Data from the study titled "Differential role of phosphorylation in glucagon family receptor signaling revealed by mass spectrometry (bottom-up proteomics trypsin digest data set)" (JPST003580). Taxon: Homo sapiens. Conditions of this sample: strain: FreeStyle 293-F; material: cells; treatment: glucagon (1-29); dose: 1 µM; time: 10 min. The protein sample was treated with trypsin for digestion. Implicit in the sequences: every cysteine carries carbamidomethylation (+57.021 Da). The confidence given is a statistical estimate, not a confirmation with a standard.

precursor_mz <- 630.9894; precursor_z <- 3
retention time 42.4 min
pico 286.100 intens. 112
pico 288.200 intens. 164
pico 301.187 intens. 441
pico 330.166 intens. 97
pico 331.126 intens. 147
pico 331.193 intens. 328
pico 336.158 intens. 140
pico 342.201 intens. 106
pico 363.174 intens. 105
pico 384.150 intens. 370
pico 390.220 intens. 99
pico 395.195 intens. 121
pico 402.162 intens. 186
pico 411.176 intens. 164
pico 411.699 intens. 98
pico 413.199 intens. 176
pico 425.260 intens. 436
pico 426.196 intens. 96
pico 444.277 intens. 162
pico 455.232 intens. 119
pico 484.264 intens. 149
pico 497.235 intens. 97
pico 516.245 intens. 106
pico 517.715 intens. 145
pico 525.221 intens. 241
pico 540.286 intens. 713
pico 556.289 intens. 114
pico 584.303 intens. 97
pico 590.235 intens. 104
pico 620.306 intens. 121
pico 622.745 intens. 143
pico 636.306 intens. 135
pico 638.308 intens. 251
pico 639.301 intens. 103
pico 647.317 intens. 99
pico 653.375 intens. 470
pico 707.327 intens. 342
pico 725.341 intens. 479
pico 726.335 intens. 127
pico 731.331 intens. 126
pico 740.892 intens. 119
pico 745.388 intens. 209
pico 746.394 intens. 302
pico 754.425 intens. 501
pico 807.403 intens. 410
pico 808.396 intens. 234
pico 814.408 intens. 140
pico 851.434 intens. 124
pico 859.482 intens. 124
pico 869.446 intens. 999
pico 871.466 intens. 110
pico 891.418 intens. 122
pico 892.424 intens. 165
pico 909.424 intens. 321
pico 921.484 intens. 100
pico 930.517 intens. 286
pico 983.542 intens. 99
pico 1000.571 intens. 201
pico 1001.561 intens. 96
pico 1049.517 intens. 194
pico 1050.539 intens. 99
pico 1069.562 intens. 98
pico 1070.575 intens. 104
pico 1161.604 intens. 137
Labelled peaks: y2 at 288.200 | IDT internal at 330.166 | b7²⁺ at 363.174 | b3 at 411.176 | b8²⁺ at 411.699 | y3 at 425.260 | b5 at 525.221 | y4 at 540.286 | b6-H2O at 620.306 | b6 at 638.308 | y5 at 653.375 | b7-H2O at 707.327 | b7 at 725.341 | y14²⁺ at 740.892 | y6 at 754.425 | y7-H2O at 851.434 | y7 at 869.446 | b9-H2O at 891.418 | b9 at 909.424 | y9 at 1069.562
Top candidate: CLHGGLSPSIDTLDHIR
Posterior probability: 99%
Lower-ranked matches: none
Modified residues: only the fixed ones
Monoisotopic mass: 1889.9418 Da
Mass error: +2.4 ppm
Bond coverage: 12 of 16
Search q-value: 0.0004
Observed mass: 1889.946 Da
Residues the ladder does not order: C1-H3, I16-R17